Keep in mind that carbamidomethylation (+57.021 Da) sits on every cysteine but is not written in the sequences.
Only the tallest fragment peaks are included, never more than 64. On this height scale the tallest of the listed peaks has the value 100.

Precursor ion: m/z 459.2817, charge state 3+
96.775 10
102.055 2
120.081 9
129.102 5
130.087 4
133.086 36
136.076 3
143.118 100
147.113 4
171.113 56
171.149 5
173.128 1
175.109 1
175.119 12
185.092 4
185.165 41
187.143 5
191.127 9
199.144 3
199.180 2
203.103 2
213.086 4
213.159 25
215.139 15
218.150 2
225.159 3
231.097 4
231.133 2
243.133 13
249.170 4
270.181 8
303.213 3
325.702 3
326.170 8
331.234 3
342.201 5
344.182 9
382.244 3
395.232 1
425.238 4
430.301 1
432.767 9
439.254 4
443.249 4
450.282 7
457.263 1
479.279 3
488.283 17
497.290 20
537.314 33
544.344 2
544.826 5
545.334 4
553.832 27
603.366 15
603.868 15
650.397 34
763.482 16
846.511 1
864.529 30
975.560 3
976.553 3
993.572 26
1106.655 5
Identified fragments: y1 = 175.119 | y2 = 303.213 | y3 = 450.282 | y4 = 537.314 | y5 = 650.397 | y5²⁺ = 325.702 | y6 = 763.482 | y6²⁺ = 382.244 | y7 = 864.529 | y7²⁺ = 432.767 | y8 = 993.572 | y8²⁺ = 497.290 | y9 = 1106.655 | y9²⁺ = 553.832 | y10²⁺ = 603.366 | b2 = 171.113 | b3 = 270.181 | y7-H2O = 846.511 | y8-H2O = 975.560 | y8-NH3 = 976.553 | y8-H2O²⁺ = 488.283 | y9-H2O²⁺ = 544.826 | a2 = 143.118 | int(VV-CO) = 171.149 | int(VL-CO) = 185.165 | int(TL-CO) = 187.143 | int(VV) = 199.144 | int(ET-CO) = 203.103 | int(ET-H2O) = 213.086 | int(VL) = 213.159 | int(TL) = 215.139 | int(ET) = 231.097 | int(LE) = 243.133 | int(LET-H2O) = 326.170 | int(VLE) = 342.201 | int(LET) = 344.182 | int(VLET) = 443.249 | int(LETL) = 457.263 | immonium E = 102.055 | immonium F = 120.081 | y10²⁺+i = 603.868
Proposed peptide: AVVLETLLSFKR
Estimated probability: 0.99
Modifications: none
Calculated mass: 1374.8235 Da
Share of listed intensity explained: 85%
Bonds covered: 10 of 11
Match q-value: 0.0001
Residues whose order the peaks leave open: A1-V2

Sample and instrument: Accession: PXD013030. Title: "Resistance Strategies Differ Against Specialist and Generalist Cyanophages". Sample details: organism: Synechococcus; treatment: cyanophage infection. The protein sample was treated with trypsin for digestion. Mass spectrometer: Q Exactive. Fragmentation method: HCD.